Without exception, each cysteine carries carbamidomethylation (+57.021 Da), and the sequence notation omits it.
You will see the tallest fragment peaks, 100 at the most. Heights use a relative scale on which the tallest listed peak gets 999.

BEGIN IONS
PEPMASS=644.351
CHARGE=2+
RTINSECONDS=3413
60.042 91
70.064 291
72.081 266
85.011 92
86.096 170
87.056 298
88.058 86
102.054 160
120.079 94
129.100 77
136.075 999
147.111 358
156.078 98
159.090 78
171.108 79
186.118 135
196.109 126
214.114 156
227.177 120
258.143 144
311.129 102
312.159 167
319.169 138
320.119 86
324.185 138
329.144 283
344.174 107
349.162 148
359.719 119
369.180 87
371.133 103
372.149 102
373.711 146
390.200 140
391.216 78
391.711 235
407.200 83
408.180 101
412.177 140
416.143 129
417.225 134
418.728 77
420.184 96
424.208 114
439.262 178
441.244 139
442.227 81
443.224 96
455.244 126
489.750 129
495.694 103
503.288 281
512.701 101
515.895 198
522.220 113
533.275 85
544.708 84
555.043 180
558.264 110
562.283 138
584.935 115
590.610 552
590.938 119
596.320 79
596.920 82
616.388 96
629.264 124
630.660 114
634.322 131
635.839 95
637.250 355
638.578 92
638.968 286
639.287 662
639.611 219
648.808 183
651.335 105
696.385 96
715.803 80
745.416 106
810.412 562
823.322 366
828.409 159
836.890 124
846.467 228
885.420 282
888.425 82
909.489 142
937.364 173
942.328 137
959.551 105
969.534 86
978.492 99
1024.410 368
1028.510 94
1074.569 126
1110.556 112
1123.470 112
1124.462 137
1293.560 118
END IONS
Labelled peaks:
y3	319.169
y4	390.200
y5	503.288
y6	616.388
y7	745.416
y8	846.467
y9	959.551
y10	1074.569
b2	214.114
b3	329.144
b4	442.227
b9	969.534
b2-H2O	196.109
b3-H2O	311.129
precursor-NH3++	635.839
imm(L/I)	86.096
imm(E)	102.054
Matches:
* (fo)-GKDITELIASGR: 0.25
* GK(fo)DITELIASGR: 0.05
* another sequence or form: 0.70
These differ only in where the modification sits.
Observed mass: 1286.687 Da

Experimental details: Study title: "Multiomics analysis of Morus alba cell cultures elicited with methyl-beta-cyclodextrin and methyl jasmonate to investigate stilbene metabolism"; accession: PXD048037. The biological source of the sample is Morus alba. Sample conditions: material: suspension culture cells; extract: total protein, phenol extraction, tryptic digest. enzyme=trypsin. Which instrument and fragmentation? 6550 iFunnel Q-TOF LC/MS and CID.